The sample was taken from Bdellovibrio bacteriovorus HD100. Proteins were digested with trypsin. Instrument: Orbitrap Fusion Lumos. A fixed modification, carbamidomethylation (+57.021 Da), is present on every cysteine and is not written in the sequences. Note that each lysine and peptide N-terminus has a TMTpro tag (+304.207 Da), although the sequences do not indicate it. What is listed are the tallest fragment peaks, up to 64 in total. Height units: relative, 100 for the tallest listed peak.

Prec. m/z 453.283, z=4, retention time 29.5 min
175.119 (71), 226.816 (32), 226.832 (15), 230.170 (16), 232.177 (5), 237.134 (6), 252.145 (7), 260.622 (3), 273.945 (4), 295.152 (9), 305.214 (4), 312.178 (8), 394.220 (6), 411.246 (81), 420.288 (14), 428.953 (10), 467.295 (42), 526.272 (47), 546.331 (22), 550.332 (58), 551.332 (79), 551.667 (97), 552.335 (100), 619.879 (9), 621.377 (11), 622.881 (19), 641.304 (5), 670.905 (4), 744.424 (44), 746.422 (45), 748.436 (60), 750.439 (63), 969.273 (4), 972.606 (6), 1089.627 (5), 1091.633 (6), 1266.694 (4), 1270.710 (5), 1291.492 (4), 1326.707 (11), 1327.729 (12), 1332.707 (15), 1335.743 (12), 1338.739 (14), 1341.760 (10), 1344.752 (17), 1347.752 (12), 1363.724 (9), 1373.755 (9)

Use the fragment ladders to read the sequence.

For the precursor at m/z 453.283 in charge state 4+, the neutral mass is 1809.103 Da.

y-ion ladder, read starting at the C-terminus, from H2O plus a proton (19.018):
y1 175.119: +156.101 = R
y2 312.178: +137.059 = H
y3 411.246: +99.068 = V
y4 526.272: +115.026 = D
y5 641.304: +115.032 = D
Beyond the last y ion, up to the whole peptide (MH+): 1168.81 = a gap consistent with K(+304.21) + K(+304.21), after taking off the terminal +304.21

Partial sequence: (1168.81 Da)DDVHR.

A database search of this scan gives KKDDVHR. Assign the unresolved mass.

1168.81: [TMTpro]-K[TMTpro]K[TMTpro], 1168.811 by calculation
Its calculated mass is 1809.104 Da, and the precursor gives 1809.103.

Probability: 99%
What each peak is: 175.119 is y1 | 312.178 is y2 | 411.246 is y3 | 526.272 is y4 | 641.304 is y5 | 428.953 is b3 3+ | 467.295 is b4 3+ | 295.152 is y2-NH3 | 394.220 is y3-NH3 | 305.214 is intact tag